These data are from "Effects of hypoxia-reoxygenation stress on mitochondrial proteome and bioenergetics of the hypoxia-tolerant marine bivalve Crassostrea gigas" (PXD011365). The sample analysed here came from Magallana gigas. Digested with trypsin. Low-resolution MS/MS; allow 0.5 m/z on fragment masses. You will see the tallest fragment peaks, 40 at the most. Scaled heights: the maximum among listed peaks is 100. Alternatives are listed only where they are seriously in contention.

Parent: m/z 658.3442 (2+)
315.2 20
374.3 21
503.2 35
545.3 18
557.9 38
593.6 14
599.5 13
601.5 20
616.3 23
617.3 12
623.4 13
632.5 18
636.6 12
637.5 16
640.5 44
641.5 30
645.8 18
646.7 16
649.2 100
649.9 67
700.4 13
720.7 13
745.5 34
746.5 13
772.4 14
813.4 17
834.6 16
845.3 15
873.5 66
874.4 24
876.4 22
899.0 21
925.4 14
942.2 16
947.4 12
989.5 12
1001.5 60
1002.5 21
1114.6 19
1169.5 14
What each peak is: y3 +NLK (374.3) | y4 +E (503.2) | y5 +L (616.3) | y6 +E (745.5) | y7 +Q (873.5) | y8 +Q (1001.5) | y9 +L (1114.6) | y9++ (557.9) | y10++ +S (601.5) | b3 +NSL (315.2) | b6 +QQE (700.4) | b7 +L (813.4) | b10 +ENL (1169.5) | b8-NH3 (925.4) | p-H2O++ (649.2) | y5 M+1 (617.3) | y6 M+1 (746.5) | y7 M+1 (874.4) | y8 M+1 (1002.5)
Putative peptide: NSLQQELENLK
Conf.: confident, 99%
Mods: none
Calculated monoisotopic mass: 1314.6779 Da
Error: -3.1 ppm
Matched intensity: 57%
Bond coverage: 9 of 10
Residues the ladder does not order: N9-L10